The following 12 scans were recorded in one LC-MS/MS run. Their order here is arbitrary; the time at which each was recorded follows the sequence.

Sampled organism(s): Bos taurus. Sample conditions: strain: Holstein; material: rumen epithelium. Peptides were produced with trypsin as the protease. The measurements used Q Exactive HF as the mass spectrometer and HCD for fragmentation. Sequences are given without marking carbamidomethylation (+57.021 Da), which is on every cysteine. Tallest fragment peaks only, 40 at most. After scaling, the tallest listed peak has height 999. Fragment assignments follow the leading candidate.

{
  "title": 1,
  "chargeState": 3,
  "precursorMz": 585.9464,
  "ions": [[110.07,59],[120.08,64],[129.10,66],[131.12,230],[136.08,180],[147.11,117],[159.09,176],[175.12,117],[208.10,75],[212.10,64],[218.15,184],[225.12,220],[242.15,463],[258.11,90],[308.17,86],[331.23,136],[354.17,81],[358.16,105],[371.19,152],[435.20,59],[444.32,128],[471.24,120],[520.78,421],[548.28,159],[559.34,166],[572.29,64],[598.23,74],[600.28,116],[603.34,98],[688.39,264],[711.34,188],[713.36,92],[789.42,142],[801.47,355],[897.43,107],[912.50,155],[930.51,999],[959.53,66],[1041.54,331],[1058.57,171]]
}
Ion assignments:
175.12	y1
435.20	y3
548.28	y4
897.43	y6
308.17	b3
471.24	b4
110.07	H immonium
136.08	Y immonium
159.09	W immonium
Putative peptide: VAHYPYQWYLMER - very strong, 99%
Eluted at 45.2 min

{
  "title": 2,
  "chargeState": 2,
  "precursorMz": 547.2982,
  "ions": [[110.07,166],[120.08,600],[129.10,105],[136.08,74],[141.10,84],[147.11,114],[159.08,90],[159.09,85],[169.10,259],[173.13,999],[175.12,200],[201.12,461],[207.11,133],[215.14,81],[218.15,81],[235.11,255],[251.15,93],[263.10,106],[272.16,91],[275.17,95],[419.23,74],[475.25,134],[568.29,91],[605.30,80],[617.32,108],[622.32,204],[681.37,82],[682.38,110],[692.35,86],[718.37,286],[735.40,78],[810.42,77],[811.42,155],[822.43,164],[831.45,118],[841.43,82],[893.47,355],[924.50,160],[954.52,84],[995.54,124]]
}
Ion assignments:
147.11	y1
275.17	y2
475.25	y4
622.32	y5
735.40	y6
822.43	y7
893.47	y8
201.12	b2
272.16	b3
129.10	y1-18
718.37	y6-17
173.13	a2
159.08	int. AS
419.23	int. ASLF
120.08	F immonium
Putative peptide: SLASLFAEQK - very strong, 99%
Eluted at 42.7 min

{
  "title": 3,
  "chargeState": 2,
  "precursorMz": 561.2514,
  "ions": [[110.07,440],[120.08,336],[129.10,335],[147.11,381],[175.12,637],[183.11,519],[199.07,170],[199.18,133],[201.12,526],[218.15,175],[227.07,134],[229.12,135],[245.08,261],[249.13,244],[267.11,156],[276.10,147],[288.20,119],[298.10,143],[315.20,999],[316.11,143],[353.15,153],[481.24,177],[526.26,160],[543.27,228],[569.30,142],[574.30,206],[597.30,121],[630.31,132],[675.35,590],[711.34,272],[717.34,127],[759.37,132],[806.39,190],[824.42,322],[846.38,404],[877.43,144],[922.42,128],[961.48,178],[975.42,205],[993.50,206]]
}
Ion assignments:
147.11	y1
218.15	y2
315.20	y3
574.30	y5
675.35	y6
806.39	y7
877.43	y8
245.08	b2
316.11	b3
129.10	y1-18
201.12	y2-17
975.42	y9-17
227.07	b2-18
298.10	b3-18
Putative peptide: EDAMTCVPAK - very strong, 99%
Probable co-eluting peptide: EVESM(+15.99)GAHLNAYSTR/3 at m/z 560.92, with y1 175.12, b2 229.12, y4 526.26, y5 597.30, y6 711.34, y7 824.42, y8 961.48
Eluted at 15.0 min

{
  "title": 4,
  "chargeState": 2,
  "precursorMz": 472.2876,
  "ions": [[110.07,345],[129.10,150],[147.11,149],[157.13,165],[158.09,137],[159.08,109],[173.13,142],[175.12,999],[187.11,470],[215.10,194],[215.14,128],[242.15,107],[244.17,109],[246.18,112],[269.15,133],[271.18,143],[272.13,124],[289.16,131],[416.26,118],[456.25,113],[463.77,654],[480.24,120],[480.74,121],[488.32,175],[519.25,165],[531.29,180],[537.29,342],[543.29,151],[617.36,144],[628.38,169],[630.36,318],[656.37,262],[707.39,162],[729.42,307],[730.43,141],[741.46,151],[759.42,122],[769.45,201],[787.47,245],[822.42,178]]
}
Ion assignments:
175.12	y1
488.32	y4
617.36	y5
730.43	y6
787.47	y7
456.25	b4
543.29	b5
656.37	b6
769.45	b7
158.09	y1-17
271.18	y2-17
628.38	a6
741.46	a7
463.77	prec-17^2
Putative peptide: RGIESILR - very strong, 99%
Eluted at 24.8 min

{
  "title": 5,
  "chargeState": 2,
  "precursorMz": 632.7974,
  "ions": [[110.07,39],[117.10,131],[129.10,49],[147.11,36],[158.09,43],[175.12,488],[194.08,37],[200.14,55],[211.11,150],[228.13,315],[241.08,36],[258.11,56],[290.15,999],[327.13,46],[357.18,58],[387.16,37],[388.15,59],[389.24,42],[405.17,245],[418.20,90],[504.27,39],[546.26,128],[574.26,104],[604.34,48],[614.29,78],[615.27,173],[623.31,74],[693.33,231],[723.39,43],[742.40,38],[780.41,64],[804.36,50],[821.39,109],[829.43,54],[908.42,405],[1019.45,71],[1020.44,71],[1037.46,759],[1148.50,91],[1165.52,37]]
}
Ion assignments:
175.12	y1
290.15	y2
418.20	y3
546.26	y4
693.33	y5
821.39	y6
908.42	y7
1037.46	y8
1165.52	y9
228.13	b2
357.18	b3
158.09	y1-17
804.36	y6-17
1019.45	y8-18
1020.44	y8-17
1148.50	y9-17
574.26	y9-18^2
211.11	b2-17
200.14	a2
258.11	int. QE
Putative peptide: VQESQFQQDR - very strong, 99%
Eluted at 12.3 min

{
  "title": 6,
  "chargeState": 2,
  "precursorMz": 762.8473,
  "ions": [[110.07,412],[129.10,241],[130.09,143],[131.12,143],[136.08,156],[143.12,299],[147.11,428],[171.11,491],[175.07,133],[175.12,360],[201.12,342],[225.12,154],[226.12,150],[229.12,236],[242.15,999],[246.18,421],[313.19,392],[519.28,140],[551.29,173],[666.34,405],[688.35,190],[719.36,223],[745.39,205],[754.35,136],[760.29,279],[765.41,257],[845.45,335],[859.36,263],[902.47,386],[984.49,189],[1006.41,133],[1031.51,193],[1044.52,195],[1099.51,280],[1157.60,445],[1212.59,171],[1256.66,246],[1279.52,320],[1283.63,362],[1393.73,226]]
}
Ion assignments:
147.11	y1
246.18	y2
519.28	y5
666.34	y6
765.41	y7
902.47	y8
1031.51	y9
760.29	b7
859.36	b8
1279.52	b12
129.10	y1-18
130.09	y1-17
175.07	a2
110.07	H immonium
Putative peptide: DSSGFEHVFSGEVK - very strong, 99%
Probable co-eluting peptide: AVALQNPQAHVIENLHAAAYR/3 at m/z 762.74, with b2 171.11, y1 175.12, b3 242.15, y5 551.29, y6 688.35, y9 1044.52, y10 1157.60, y11 1256.66, y12 1393.73
Eluted at 35.6 min

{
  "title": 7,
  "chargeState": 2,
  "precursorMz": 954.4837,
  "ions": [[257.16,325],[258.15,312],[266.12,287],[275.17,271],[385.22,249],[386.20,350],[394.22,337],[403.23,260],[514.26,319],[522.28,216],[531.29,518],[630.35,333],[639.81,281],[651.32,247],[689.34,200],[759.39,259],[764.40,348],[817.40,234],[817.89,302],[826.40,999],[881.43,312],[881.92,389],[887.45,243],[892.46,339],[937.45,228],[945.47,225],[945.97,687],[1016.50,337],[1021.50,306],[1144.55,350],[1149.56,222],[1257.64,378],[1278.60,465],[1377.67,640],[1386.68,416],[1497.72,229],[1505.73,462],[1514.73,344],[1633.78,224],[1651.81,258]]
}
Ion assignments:
275.17	y2
403.23	y3
531.29	y4
630.35	y5
759.39	y6
887.45	y7
1016.50	y8
1144.55	y9
1257.64	y10
1386.68	y11
1514.73	y12
1651.81	y13
826.40	y13^2
257.16	b2
394.22	b3
522.28	b4
651.32	b5
764.40	b6
892.46	b7
1021.50	b8
1149.56	b9
1278.60	b10
639.81	b10^2
1377.67	b11
689.34	b11^2
1505.73	b12
1633.78	b13
817.40	b13^2
881.43	b14^2
258.15	y2-17
386.20	y3-17
514.26	y4-17
1497.72	y12-17
817.89	y13-17^2
881.92	y14-17^2
945.47	prec-18^2
945.97	prec-17^2
266.12	int. QH
Putative peptide: KQHQELQEQEVQQQK - very strong, 99%
Eluted at 8.1 min

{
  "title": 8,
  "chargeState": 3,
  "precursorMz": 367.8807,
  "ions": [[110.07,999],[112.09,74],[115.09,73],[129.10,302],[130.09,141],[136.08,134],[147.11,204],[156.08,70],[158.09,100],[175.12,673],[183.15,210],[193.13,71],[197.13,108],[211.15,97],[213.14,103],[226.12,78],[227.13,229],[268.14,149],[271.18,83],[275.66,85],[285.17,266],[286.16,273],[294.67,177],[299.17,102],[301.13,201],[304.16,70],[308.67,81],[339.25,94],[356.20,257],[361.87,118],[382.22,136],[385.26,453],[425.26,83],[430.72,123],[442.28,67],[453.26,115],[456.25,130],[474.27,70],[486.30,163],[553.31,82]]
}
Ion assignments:
175.12	y1
385.26	y3
193.13	y3^2
486.30	y4
285.17	b2
382.22	b3
308.67	b5^2
158.09	y1-17
271.18	y2-17
268.14	b2-17
183.15	int. PL-28
211.15	int. PL
110.07	H immonium
112.09	R-17 immonium
Putative peptide: QRPPHTPLR - very strong, 99%
Eluted at 8.1 min

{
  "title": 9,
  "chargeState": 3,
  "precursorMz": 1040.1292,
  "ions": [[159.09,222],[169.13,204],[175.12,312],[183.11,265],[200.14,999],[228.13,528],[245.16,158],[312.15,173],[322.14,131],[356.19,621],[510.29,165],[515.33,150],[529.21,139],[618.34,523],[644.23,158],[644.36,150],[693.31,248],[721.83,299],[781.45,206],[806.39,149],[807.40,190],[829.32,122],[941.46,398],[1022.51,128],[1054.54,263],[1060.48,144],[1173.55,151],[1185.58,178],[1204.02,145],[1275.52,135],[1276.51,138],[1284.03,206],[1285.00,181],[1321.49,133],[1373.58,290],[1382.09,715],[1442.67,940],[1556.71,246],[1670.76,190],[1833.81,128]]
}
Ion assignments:
175.12	y1
515.33	y4
644.36	y5
941.46	y7
1054.54	y8
1185.58	y9
1442.67	y11
721.83	y11^2
1556.71	y12
1670.76	y13
1833.81	y14
1060.48	y17^2
1204.02	y20^2
1284.03	y21^2
1382.09	y23^2
228.13	b2
356.19	b3
1275.52	y21-17^2
1373.58	y23-17^2
200.14	a2
529.21	int. PVCGD
644.23	int. PVCGDD
Putative peptide: NLQPVCGDDGQTYNNPCMLCHENLIR - very strong, 99%
Eluted at 39.2 min

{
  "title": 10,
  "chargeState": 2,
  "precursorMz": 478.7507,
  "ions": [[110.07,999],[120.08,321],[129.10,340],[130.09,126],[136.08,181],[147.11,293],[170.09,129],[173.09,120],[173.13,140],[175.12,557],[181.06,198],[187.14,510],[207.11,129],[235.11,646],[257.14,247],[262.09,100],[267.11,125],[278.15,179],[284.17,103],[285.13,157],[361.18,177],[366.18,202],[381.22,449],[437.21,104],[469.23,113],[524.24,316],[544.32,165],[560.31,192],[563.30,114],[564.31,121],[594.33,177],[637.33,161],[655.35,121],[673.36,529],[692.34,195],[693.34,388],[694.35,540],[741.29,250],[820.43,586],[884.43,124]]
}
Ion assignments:
147.11	y1
284.17	y2
381.22	y3
594.33	y5
129.10	y1-18
130.09	y1-17
110.07	H immonium
120.08	F immonium
Putative peptide: AGSFNVPHK - very strong, 99%
Eluted at 12.8 min

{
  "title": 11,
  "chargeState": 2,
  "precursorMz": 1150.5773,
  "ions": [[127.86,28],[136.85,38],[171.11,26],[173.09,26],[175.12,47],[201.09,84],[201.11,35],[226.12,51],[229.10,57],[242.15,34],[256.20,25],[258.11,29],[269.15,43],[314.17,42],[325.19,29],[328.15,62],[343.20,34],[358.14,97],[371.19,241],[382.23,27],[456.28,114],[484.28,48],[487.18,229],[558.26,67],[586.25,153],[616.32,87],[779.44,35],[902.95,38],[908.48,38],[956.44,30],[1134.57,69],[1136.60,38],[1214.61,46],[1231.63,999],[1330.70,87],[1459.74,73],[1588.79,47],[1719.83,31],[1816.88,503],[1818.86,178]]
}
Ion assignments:
175.12	y1
779.44	y6
908.48	y7
1134.57	y9
1231.63	y10
616.32	y10^2
1330.70	y11
1459.74	y12
1588.79	y13
1719.83	y14
1816.88	y15
201.09	b2
314.17	b3
371.19	b4
484.28	b5
1214.61	y10-17
173.09	a2
343.20	a4
456.28	a5
171.11	int. LG
201.11	int. PM-28
229.10	int. PM
358.14	int. PME
487.18	int. PMEE
586.25	int. PMEEV
Putative peptide: AELGIPMEEVPPEEINYLTR - very strong, 99%
Eluted at 53.7 min

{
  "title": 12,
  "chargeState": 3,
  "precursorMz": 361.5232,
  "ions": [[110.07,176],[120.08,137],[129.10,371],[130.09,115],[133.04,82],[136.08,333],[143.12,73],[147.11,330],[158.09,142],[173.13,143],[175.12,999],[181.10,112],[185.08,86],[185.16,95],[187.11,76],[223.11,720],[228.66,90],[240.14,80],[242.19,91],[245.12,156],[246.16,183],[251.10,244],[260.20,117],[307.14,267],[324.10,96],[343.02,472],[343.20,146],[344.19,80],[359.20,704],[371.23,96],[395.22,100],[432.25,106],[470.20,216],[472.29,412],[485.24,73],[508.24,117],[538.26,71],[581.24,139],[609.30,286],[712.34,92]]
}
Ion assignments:
147.11	y1
307.14	y2
470.20	y3
712.34	y5
485.24	y7^2
242.19	b2
371.23	b3
129.10	y1-18
130.09	y1-17
581.24	y4-18
133.04	C(cam) immonium
136.08	Y immonium
Putative peptide: LKELEYCK - very strong, 99%
Eluted at 14.3 min